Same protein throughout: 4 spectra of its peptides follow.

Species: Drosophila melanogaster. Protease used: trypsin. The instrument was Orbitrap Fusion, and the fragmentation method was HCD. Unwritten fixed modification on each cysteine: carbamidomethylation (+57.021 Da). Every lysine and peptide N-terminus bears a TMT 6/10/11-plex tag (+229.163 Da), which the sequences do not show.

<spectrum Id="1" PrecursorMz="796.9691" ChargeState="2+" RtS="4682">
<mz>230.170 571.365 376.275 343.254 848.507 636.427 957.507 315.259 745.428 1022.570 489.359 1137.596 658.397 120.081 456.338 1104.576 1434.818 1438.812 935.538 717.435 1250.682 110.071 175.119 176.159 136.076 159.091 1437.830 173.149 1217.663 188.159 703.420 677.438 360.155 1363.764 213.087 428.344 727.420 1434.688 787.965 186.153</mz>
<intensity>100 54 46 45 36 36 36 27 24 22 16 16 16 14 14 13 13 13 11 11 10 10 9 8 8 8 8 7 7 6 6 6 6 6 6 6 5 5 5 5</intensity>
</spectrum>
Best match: LIDSSPDFLK 0.99
Marked peaks: 230.170 (whole tag); 571.365 (b3); 376.275 (y1); 343.254 (b1); 848.507 (y5); 636.427 (y3); 957.507 (b7); 315.259 (a1); 745.428 (b5); 1022.570 (y7); 489.359 (y2); 1137.596 (y8); 658.397 (b4); 120.081 (Imm-F); 456.338 (b2); 1104.576 (b8); 935.538 (y6); 717.435 (a5); 1250.682 (y9); 1217.663 (b9); 360.155 (int(PDF)); 213.087 (int(PD)); 428.344 (a2); 727.420 (b5-H2O); 787.965 (precursor-H2O++)

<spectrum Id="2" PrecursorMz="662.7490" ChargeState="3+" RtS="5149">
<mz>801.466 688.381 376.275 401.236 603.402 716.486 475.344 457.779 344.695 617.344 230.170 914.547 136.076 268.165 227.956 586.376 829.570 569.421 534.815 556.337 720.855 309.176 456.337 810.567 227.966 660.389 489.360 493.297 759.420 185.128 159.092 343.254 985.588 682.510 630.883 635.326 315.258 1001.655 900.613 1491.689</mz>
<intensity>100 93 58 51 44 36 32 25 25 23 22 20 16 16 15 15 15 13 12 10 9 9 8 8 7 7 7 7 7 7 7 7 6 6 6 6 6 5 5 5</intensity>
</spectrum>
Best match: TTGQALLATALIQVK 0.99
Marked peaks: 801.466 (b6); 688.381 (b5); 376.275 (y1); 603.402 (y3); 716.486 (y4); 475.344 (y2); 617.344 (b4); 230.170 (whole tag); 914.547 (b7); 586.376 (y3-NH3); 829.570 (y5); 660.389 (a5); 185.128 (int(AL)); 985.588 (b8); 1001.655 (y7); 900.613 (y6)

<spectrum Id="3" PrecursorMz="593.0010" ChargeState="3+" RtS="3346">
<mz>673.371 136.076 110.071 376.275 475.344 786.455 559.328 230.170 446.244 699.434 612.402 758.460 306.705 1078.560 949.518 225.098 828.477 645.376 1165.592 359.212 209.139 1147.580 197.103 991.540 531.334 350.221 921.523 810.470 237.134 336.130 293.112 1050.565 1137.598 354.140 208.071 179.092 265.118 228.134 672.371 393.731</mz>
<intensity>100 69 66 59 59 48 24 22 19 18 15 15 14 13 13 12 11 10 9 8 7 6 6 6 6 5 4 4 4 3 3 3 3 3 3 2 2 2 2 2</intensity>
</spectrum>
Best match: ESLNLYESHVK 0.99
Marked peaks: 673.371 (b4); 136.076 (Imm-Y); 110.071 (Imm-H); 376.275 (y1); 475.344 (y2); 786.455 (b5); 559.328 (b3); 230.170 (whole tag); 446.244 (b2); 699.434 (y4); 612.402 (y3); 758.460 (a5); 306.705 (y3++); 1078.560 (b7); 949.518 (b6); 225.098 (int(SH)); 828.477 (y5); 645.376 (a4); 1165.592 (b8); 359.212 (b1); 209.139 (int(HV-CO)); 1147.580 (b8-H2O); 197.103 (int(SH-CO)); 991.540 (y6); 531.334 (a3); 350.221 (y4++); 921.523 (a6); 810.470 (y5-H2O); 237.134 (int(HV)); 336.130 (int(ESH-H2O)); 293.112 (int(YE)); 1050.565 (a7); 1137.598 (a8); 354.140 (int(ESH)); 265.118 (int(YE-CO)); 228.134 (int(LN))

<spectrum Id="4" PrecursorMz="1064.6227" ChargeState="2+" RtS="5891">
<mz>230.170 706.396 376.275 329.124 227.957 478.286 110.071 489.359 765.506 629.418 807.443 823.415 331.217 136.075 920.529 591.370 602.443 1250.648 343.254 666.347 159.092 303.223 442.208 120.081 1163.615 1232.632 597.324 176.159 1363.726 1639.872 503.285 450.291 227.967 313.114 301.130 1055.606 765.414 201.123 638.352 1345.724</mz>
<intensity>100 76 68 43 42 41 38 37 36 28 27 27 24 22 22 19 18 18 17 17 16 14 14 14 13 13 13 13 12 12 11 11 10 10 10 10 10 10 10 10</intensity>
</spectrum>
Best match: TFIDTINESIYIIK 0.99
Marked peaks: 230.170 (whole tag); 706.396 (b4); 376.275 (y1); 478.286 (b2); 489.359 (y2); 765.506 (y4); 807.443 (b5); 331.217 (b1); 136.075 (Imm-Y); 920.529 (b6); 591.370 (b3); 602.443 (y3); 1250.648 (b9); 303.223 (a1); 120.081 (Imm-F); 1163.615 (b8); 1232.632 (b9-H2O); 1363.726 (b10); 1639.872 (b12); 450.291 (a2); 1055.606 (precursor-H2O++); 201.123 (int(SI)); 1345.724 (b10-H2O)

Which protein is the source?
ORF (ORF, Q8I7Q1).